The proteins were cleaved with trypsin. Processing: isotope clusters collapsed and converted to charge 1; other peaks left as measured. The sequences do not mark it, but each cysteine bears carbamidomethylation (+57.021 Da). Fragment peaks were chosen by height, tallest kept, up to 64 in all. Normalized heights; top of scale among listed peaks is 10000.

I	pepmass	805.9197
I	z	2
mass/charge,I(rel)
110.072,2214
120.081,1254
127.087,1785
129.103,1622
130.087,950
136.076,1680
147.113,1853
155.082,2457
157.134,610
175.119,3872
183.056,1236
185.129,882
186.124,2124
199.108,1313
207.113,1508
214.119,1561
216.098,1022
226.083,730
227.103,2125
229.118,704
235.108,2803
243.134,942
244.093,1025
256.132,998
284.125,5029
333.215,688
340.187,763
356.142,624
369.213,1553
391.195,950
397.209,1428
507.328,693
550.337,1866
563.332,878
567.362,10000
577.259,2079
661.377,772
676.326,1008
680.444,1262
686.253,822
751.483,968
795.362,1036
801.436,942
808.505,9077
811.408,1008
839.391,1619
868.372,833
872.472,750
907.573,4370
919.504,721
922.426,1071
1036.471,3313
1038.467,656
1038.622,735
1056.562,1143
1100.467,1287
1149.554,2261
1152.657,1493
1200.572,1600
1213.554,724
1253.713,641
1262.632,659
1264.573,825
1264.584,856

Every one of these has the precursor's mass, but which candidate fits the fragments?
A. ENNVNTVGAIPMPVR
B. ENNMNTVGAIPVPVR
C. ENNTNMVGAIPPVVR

ENNTNMVGAIPPVVR, listed as C. Match counts for b and y ions: 3 for A, 8 for B and 10 for C.

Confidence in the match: 0.99
Peak identities:
175.119 → y1
216.098 → a2
226.083 → b2-H2O
244.093 → b2
550.337 → y5-NH3
567.362 → y5
680.444 → y6
686.253 → b6-H2O
751.483 → y7
808.505 → y8
907.573 → y9
1038.622 → y10
1152.657 → y11
1253.713 → y12